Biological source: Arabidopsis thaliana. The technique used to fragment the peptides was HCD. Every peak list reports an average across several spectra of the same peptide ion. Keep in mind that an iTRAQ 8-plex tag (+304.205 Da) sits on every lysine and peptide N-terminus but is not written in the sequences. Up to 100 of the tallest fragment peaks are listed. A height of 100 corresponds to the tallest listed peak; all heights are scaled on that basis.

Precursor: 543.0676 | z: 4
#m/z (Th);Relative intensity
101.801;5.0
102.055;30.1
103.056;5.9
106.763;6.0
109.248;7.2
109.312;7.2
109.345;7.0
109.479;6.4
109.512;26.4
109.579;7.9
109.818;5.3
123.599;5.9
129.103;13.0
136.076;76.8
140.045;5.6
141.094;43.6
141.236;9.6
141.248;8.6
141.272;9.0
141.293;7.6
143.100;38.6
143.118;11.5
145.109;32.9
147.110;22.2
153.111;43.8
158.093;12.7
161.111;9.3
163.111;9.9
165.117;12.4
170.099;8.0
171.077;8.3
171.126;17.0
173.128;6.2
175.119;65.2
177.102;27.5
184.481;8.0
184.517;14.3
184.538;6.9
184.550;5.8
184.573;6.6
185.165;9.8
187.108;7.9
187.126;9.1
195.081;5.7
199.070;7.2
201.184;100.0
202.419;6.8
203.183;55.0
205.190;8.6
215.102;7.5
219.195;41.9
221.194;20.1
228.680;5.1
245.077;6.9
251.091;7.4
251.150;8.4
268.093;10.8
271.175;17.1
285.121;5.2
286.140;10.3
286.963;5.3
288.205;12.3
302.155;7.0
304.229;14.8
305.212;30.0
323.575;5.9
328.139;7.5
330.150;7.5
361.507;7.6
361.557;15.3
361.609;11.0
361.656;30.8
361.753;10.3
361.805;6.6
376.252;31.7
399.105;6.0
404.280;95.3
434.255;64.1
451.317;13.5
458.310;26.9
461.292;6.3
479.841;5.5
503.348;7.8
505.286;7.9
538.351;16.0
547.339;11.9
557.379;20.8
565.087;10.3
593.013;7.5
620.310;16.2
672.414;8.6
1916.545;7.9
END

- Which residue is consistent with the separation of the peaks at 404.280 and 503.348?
  The distance between the peaks is 99.068, which fits the residue mass of valine (V), 99.068.

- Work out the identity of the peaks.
  175.119 [y1 +R] | 288.205 [y2 +L] | 458.310 [y4 +AV] | 557.379 [y5 +V] | 672.414 [y6 +D] | 404.280 [b1 +V] | 503.348 [b2 +V] | 158.093 [y1-NH3] | 271.175 [y2-NH3] | 305.212 [whole tag]

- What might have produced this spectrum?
  VVGFDQDKDVAVLR (0.99)

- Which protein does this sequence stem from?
  Protease Do-like 1, chloroplastic (DEGP1, O22609), residues 195 to 208.